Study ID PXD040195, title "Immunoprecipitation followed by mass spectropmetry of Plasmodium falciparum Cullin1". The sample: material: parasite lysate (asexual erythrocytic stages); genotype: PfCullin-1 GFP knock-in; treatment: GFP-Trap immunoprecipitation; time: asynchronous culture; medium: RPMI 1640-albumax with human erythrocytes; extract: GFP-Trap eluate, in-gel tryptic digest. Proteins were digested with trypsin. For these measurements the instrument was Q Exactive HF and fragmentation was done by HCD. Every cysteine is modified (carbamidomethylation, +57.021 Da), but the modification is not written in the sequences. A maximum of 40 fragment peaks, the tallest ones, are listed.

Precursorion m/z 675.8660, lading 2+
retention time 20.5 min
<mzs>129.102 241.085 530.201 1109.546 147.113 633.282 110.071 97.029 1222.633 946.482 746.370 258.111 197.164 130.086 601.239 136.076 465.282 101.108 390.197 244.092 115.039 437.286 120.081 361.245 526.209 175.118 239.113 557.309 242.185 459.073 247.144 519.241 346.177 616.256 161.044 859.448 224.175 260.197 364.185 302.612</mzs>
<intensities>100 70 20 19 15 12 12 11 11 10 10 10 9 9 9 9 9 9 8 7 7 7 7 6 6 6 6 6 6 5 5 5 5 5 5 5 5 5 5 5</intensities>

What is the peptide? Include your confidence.
#1 KLYSLINENEK (99%)

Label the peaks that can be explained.
101.108 a1, 129.102 y1-H2O, 130.086 y1-NH3, 136.076 Y immonium, 147.113 y1, 224.175 b2-H2O, 242.185 b2, 346.177 int. LYS-H2O, 364.185 int. LYS, 390.197 y3, 519.241 y4, 616.256 y5-NH3, 633.282 y5, 746.370 y6, 859.448 y7, 946.482 y8, 1109.546 y9, 1222.633 y10